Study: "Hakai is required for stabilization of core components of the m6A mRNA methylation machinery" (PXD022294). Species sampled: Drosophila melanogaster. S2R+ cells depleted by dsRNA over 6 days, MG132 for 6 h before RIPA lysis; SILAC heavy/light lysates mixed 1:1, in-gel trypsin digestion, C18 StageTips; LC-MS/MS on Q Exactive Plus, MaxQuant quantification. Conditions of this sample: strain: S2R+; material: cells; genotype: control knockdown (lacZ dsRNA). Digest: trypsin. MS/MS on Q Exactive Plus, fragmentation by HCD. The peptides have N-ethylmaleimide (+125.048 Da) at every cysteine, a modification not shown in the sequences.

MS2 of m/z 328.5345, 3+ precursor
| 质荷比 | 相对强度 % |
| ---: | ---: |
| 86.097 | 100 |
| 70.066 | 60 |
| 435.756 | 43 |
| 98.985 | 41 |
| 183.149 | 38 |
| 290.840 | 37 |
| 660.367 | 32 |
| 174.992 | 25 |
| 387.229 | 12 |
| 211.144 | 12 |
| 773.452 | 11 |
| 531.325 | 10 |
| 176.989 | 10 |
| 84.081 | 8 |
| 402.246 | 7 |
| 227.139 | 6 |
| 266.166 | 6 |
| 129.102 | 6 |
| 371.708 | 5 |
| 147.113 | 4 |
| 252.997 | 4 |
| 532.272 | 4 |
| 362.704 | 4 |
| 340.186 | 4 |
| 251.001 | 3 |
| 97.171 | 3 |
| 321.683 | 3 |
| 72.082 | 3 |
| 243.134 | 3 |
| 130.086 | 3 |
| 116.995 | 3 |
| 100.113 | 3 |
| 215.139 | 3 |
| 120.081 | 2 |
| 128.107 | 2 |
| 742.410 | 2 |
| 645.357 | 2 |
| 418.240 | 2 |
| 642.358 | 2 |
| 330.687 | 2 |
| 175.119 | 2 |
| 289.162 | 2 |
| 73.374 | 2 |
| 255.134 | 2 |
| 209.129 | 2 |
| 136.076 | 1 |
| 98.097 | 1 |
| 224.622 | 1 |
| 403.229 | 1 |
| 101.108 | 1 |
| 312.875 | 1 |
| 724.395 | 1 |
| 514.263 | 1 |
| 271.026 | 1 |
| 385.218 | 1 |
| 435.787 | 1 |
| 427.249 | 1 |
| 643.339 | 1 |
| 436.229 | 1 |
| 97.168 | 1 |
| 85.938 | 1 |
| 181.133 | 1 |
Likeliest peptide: LPIEIRDK
Certainty: very strong
Formula: C44H78N12O13
Bond coverage: 6 of 7
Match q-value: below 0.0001
From protein: Pyruvate carboxylase (Pcb, Q0E9E2)
Residues: 285-292
Neutral mass: 982.582 Da
Residues the ladder does not order: R6-D7
Labelled peaks: 70.066 immonium P, 84.081 immonium K-NH3, 86.097 immonium L/I, 101.108 immonium K, 129.102 y1-H2O, 130.086 y1-NH3, 147.113 y1, 183.149 a2, 211.144 b2, 215.139 int(IE-CO), 243.134 int(IE), 266.166 y4(2+), 290.840 y7(3+), 321.683 y5-H2O(2+), 330.687 y5(2+), 340.186 int(PIE), 385.218 int(IRD), 387.229 y6(2+), 418.240 y3, 435.756 y7(2+), 514.263 int(EIRD), 531.325 y4, 642.358 y5-H2O, 643.339 y5-NH3, 660.367 y5, 724.395 int(PIEIRD), 773.452 y6